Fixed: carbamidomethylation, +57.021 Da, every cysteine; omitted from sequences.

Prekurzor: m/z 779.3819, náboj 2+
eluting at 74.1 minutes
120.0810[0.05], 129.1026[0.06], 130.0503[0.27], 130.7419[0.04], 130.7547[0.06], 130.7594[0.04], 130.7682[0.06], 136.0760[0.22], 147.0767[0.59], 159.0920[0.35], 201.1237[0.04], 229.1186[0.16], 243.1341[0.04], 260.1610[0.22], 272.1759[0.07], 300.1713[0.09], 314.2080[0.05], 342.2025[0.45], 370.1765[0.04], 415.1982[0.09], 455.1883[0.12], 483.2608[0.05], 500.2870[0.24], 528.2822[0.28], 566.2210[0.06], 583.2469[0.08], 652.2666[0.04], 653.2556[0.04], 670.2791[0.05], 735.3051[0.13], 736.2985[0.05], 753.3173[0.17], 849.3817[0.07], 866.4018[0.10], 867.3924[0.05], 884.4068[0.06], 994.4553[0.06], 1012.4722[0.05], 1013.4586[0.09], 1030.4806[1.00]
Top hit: IDLWPGNGEGASTLQ
Conf.: 90%
Modified residues: none | Calculated mass: 1556.7471 Da | Error: +1.4 ppm | Explained intensity: 73% | Bonds covered: 5 of 14 | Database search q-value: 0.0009 | Taxon: Homo sapiens | Neutral mass: 1556.749 Da | Order taken from the database: I1-D2, P5-T13
Fragment matches:
120.0810[0.05] ?, 129.1026[0.06] ?, 130.0503[0.27] y1-17, 130.7419[0.04] ?, 130.7547[0.06] ?, 130.7594[0.04] ?, 130.7682[0.06] ?, 136.0760[0.22] ?, 147.0767[0.59] y1, 159.0920[0.35] imm. W, 201.1237[0.04] a2, 229.1186[0.16] b2, 243.1341[0.04] y2-17, 260.1610[0.22] y2, 272.1759[0.07] LW-28 internal, 300.1713[0.09] LW internal, 314.2080[0.05] a3, 342.2025[0.45] b3, 370.1765[0.04] ?, 415.1982[0.09] DLW internal, 455.1883[0.12] PGNGE internal, 483.2608[0.05] ?, 500.2870[0.24] a4, 528.2822[0.28] b4, 566.2210[0.06] ?, 583.2469[0.08] ?, 652.2666[0.04] ?, 653.2556[0.04] ?, 670.2791[0.05] ?, 735.3051[0.13] ?, 736.2985[0.05] ?, 753.3173[0.17] ?, 849.3817[0.07] ?, 866.4018[0.10] ?, 867.3924[0.05] ?, 884.4068[0.06] ?, 994.4553[0.06] ?, 1012.4722[0.05] y11-18, 1013.4586[0.09] y11-17, 1030.4806[1.00] y11

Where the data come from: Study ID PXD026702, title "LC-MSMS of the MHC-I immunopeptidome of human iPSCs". The sample under study is from Homo sapiens. Digestion: none; peptides measured without protease treatment. What were the spectra measured on? Q Exactive HF.